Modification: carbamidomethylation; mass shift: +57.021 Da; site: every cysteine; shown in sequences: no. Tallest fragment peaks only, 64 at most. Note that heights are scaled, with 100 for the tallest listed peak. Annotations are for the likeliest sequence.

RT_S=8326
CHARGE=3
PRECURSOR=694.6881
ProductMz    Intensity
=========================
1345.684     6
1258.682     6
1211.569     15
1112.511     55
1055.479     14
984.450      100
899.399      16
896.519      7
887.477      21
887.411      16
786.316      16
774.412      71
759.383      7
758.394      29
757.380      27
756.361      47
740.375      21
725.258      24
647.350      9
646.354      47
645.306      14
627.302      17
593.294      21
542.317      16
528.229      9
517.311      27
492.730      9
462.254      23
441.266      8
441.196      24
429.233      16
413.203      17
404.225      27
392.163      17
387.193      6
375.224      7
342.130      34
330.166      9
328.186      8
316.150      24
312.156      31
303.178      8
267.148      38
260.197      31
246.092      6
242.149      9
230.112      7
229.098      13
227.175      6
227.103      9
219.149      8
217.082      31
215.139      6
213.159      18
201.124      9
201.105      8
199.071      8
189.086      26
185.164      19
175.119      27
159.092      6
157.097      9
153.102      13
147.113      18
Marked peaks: y1 (147.113) | y2 (260.197) | y3 (375.224) | y4 (462.254) | y5 (593.294) | y6 (756.361) | y7 (887.411) | y8 (984.450) | y8²⁺ (492.730) | y9 (1055.479) | y10 (1112.511) | y11 (1211.569) | b2 (217.082) | b3 (330.166) | b6 (645.306) | b7 (758.394) | b2-H2O (199.071) | b3-H2O (312.156) | b4-H2O (413.203) | b5-H2O (528.229) | b6-H2O (627.302) | b7-H2O (740.375) | a2 (189.086) | int. VG (157.097) | int. VL-CO (185.164) | int. PM-CO (201.105) | int. VL (213.159) | int. TI (215.139) | int. LL (227.175) | int. PM (229.098) | int. TDV (316.150) | int. DVL (328.186) | int. PMY (392.163) | int. ITDV (429.233) | int. PMYMSD (725.258)
Possible identities:
1) DTITDVLLVGAPMYMSDLK (confident)
Mods: none
Formula: C92H152N20O30S2
Monoisotopic mass: 2081.0425 Da
Error: +0.0 ppm
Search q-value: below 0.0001
Measured neutral mass: 2081.042 Da

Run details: Material from Homo sapiens was analysed. Sample conditions: material: primary meningeal cells; extract: tryptic digest, total proteome. The proteins underwent trypsin digestion. Tandem mass spectra were obtained on Q Exactive HF.